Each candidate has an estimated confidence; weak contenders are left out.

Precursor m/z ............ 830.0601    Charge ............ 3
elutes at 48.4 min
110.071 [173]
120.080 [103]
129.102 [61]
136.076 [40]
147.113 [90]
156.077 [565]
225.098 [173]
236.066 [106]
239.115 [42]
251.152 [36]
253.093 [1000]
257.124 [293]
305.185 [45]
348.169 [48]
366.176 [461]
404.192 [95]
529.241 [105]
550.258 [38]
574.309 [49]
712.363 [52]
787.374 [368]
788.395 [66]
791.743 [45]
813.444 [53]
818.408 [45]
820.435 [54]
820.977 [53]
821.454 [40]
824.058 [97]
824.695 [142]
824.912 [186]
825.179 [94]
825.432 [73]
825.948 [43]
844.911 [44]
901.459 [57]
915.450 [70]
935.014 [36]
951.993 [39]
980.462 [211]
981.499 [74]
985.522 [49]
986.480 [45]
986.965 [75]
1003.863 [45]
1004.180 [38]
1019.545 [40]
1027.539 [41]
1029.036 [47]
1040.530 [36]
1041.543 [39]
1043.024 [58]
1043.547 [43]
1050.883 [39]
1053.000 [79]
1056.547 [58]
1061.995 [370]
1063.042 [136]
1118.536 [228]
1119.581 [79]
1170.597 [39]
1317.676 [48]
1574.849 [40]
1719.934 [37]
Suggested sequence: DHLYGTLDPNTREWTDGLFTH, high, 90%
Monoisotopic mass: 2487.1455 Da | Matched intensity: 61% | Measured neutral mass: 2487.158 Da | Stretches of unproven order: D1-H2, G5-D8, P9-L18
Peak labels: immonium H at 110.071, immonium F at 120.080, immonium Y at 136.076, y1 at 156.077, a2 at 225.098, y2-H2O at 239.115, internal HL at 251.152, b2 at 253.093, y2 at 257.124, b3-H2O at 348.169, b3 at 366.176, y3 at 404.192, b4 at 529.241, y13²⁺ at 787.374, parent-H2O³⁺ at 824.058, y17²⁺ at 980.462, y18²⁺ at 1061.995, y19²⁺ at 1118.536

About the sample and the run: organism=Homo sapiens. Fragmentation was done with HCD.